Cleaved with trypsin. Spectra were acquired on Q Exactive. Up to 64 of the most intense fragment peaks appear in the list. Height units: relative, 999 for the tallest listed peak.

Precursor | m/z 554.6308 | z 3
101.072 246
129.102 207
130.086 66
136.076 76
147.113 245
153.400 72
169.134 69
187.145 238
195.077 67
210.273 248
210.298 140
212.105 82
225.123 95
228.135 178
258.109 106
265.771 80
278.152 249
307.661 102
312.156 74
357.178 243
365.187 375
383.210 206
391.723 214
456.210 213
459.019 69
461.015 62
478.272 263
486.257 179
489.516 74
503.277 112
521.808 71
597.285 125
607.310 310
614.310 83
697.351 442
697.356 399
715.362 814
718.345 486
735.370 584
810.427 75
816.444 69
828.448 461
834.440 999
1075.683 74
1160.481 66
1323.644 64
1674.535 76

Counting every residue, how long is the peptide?
Number of residues: 14.

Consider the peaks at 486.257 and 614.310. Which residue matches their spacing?
gap=128.053; residue=glutamine (Q); residue mass=128.059

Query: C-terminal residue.
Lysine, symbol K.

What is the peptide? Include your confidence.
KDELQTIVQELSMK
Probability correct: 99%

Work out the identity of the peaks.
101.072 immonium Q; 129.102 y1-H2O; 130.086 y1-NH3; 147.113 y1; 228.135 int(VQ); 258.109 int(QE); 278.152 y2; 307.661 b5 2+; 357.178 int(VQE); 365.187 y3; 478.272 y4; 486.257 b4; 597.285 b5-NH3; 607.310 y5; 614.310 b5; 697.351 b6-H2O; 715.362 b6; 718.345 y6-NH3; 735.370 y6; 810.427 b7-H2O; 828.448 b7; 834.440 y7

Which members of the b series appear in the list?
b4, b5, b6 and b7.